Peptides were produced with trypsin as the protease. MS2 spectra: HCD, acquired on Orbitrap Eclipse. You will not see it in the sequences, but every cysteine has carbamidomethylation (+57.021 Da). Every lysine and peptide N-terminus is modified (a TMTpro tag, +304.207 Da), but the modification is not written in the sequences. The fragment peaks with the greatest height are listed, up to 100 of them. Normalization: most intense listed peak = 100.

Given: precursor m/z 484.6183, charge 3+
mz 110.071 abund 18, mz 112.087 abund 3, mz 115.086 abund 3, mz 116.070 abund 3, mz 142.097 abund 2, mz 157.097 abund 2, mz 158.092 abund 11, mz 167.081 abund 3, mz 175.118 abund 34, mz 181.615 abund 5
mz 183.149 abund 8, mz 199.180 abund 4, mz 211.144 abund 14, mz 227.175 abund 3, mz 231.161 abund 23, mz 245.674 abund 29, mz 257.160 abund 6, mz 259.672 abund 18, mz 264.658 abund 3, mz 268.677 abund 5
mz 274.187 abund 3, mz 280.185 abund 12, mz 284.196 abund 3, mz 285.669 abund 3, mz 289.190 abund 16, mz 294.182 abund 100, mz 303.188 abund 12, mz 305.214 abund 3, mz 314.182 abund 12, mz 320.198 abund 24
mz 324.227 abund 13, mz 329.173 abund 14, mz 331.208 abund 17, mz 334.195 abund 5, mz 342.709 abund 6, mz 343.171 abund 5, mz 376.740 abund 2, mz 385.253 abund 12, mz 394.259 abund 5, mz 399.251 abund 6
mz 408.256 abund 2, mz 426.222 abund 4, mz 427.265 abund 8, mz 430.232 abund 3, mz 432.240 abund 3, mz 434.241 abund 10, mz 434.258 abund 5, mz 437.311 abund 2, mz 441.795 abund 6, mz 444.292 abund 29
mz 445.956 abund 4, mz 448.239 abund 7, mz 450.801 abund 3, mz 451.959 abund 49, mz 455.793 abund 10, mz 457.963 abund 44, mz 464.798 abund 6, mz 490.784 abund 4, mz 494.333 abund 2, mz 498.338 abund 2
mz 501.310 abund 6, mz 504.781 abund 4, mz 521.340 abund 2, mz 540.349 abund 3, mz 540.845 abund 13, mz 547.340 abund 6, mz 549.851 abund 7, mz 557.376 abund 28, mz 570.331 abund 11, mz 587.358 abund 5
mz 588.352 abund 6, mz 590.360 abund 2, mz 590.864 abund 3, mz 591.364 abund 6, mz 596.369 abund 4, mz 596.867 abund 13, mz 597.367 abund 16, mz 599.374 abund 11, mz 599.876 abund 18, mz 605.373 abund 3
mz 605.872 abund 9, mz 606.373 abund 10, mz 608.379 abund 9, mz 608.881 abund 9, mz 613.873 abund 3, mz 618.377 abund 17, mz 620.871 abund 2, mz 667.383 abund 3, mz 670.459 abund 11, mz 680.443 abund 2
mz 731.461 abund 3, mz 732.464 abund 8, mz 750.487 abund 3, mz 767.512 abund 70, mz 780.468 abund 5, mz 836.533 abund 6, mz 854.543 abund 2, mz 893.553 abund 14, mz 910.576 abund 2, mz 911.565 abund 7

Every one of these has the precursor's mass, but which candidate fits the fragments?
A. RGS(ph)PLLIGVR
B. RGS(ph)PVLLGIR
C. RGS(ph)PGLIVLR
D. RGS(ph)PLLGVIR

A. Ion matches (b and y): 12 for A, 6 for B, 6 for C and 10 for D.

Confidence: 99%
Matched peaks: 112.087 [immonium R-NH3], 157.097 [int GV], 158.092 [y1-NH3+], 175.118 [y1+], 183.149 [int PL-CO], 199.180 [int LL-CO], 211.144 [int PL], 227.175 [int LL], 231.161 [b1++], 257.160 [y2-NH3+], 259.672 [b2++], 274.187 [y2+], 284.196 [int LIG], 294.182 [b3-H3PO4++], 305.214 [tag ion], 314.182 [y3-NH3+], 324.227 [int PLL], 331.208 [y3+], 342.709 [b4-H3PO4++], 343.171 [b3++], 399.251 [b5-H3PO4++], 427.265 [y4-NH3+], 437.311 [int PLLI], 444.292 [y4+], 448.239 [b5++], 451.959 [p-H3PO4+++], 455.793 [b6-H3PO4++], 494.333 [int PLLIG], 501.310 [b2-NH3+], 504.781 [b6++], 540.349 [y5-NH3+], 540.845 [b8-H3PO4++], 557.376 [y5+], 587.358 [b3-H3PO4+], 670.459 [y6+], 750.487 [y7-NH3+], 767.512 [y7+], 836.533 [y8-H3PO4+], 893.553 [y9-H3PO4+], 910.576 [b6-H3PO4+]